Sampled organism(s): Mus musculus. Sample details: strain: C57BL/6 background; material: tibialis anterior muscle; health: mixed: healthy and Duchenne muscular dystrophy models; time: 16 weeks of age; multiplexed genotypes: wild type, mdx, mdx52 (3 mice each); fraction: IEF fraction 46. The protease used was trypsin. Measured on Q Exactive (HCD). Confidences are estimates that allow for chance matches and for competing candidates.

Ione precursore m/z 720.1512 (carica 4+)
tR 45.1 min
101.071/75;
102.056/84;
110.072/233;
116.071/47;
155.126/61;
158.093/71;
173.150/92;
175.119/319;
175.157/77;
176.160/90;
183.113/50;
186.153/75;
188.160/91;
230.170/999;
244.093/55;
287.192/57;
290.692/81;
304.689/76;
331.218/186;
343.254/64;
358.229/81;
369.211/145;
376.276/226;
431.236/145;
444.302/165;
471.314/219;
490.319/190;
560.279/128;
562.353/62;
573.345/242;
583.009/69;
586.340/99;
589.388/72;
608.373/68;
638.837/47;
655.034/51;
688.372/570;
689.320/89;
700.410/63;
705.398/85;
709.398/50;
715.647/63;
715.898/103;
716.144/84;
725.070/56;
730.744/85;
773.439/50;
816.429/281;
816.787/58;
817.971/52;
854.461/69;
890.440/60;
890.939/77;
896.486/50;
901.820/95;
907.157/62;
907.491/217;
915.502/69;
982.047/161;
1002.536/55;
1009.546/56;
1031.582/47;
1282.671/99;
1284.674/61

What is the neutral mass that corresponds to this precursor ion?
Multiplying (m/z − 1.00728) by 4 gives a neutral mass of 2876.576 Da.

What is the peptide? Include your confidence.
[+229.1629]-TLEDQVSELK[+229.1629]TK[+229.1629]EEEQQR, secure

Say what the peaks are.
Imm-Q at 101.071, Imm-E at 102.056, y1-NH3 at 158.093, y1 at 175.119, cleaved tag at 230.170, b1 at 331.218, y3 at 431.236, b2 at 444.302, y4 at 560.279, b3 at 573.345, y10 3+ at 583.009, y8 2+ at 638.837, y12 3+ at 655.034, b4 at 688.372, y5 at 689.320, p-H2O 4+ at 715.647, p-NH3 4+ at 715.898, p-NH3 4+ isotope at 716.144, y14 3+ at 730.744, b14 3+ at 773.439, b5 at 816.429, b17 3+ at 901.820, b6 at 915.502, y12 2+ at 982.047, b7 at 1002.536, y13 2+ at 1031.582

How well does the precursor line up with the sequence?
With a calculated m/z of 720.1498, the error comes to +2.0 ppm.

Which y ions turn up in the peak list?
y1, y3, y4, y5, y8, y10, y12, y13 and y14.

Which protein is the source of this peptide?
Myosin-1 (Myh1, Q5SX40), residues 1258 to 1275.

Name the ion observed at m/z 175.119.
The annotation at m/z 175.119 is y1, which stands for the last residue (R), charge 1+.